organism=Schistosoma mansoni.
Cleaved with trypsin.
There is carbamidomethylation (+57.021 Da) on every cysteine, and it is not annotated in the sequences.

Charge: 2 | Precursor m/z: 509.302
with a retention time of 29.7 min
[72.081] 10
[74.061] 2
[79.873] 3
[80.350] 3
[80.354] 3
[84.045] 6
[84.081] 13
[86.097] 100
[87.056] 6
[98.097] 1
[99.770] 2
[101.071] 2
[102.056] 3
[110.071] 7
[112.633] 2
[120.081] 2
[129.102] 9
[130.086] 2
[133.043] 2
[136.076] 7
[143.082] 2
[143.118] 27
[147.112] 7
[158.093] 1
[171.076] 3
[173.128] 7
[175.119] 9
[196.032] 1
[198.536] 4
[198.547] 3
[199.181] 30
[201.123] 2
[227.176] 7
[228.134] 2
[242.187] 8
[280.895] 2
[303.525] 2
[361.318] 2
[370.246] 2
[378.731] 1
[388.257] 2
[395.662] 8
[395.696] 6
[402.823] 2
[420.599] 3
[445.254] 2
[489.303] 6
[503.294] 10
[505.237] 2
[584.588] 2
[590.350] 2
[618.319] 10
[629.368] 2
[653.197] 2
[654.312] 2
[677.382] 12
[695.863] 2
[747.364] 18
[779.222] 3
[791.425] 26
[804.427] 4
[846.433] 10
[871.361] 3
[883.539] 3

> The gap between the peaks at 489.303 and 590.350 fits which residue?
Observed difference: 101.047. Matching residue: threonine (T). Residue mass: 101.048.

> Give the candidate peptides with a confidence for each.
{"LLNSTTQIK": "confident"}

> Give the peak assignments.
- 74.06: imm T
- 84.05: imm Q-NH3
- 84.08: imm K-NH3
- 86.10: imm L/I
- 87.06: imm N
- 101.07: imm Q
- 129.10: y1-H2O
- 130.09: y1-NH3
- 147.11: y1
- 199.18: a2
- 227.18: b2
- 228.13: int(LN)
- 242.19: y2-H2O
- 370.25: y3-H2O
- 388.26: y3
- 489.30: y4
- 590.35: y5
- 677.38: y6
- 791.43: y7